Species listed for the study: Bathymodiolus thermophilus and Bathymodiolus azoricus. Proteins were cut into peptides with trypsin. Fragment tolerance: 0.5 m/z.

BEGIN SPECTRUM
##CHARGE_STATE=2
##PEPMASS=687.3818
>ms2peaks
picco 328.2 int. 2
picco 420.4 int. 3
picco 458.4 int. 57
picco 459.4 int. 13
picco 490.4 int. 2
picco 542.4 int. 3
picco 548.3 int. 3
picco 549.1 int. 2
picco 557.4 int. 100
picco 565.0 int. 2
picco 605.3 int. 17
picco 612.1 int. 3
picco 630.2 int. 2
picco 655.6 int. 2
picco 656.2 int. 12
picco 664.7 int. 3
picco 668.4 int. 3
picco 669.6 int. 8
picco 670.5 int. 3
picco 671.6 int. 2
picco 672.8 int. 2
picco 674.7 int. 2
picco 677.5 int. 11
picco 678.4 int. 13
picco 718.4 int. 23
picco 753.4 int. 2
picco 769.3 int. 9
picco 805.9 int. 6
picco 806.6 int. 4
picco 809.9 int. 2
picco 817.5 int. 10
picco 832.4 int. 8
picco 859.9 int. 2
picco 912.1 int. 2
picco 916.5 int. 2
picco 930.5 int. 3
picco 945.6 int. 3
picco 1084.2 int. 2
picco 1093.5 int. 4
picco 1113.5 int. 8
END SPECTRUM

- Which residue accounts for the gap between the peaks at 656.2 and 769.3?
  The match is leucine or isoleucine (L/I): gap 113.1, residue mass 113.1.

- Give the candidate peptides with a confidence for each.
    IFPAININASGTR	confident

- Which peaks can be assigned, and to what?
  420.4: y4 | 542.4: b5 | 557.4: y11++ | 605.3: y6 | 656.2: b6 | 678.4: precursor-H2O++ | 718.4: y7 | 769.3: b7 | 832.4: y8 | 945.6: y9 | 1113.5: y11

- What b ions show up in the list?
  b5, b6 and b7.

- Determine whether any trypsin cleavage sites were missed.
  Missed cleavages: none.

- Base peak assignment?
  The peak at m/z 557.4 is y11++: the last 11 residues (PAININASGTR), charge 2+.